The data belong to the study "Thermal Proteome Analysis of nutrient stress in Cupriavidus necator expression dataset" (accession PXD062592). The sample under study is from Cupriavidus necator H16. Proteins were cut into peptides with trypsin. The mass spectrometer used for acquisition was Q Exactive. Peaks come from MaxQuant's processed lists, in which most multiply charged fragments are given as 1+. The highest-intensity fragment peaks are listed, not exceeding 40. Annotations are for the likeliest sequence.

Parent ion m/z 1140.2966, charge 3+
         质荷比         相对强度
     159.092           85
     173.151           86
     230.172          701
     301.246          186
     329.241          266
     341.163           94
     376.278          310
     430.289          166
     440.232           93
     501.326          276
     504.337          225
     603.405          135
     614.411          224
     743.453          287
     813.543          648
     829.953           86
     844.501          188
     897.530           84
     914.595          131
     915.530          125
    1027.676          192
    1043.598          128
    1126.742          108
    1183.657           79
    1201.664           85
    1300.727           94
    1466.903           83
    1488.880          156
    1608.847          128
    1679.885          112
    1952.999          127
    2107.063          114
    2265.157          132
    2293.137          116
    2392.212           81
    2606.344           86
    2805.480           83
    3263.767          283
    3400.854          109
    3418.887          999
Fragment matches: none
Peptide call: no peptide assigned
Neutral mass: 3417.868 Da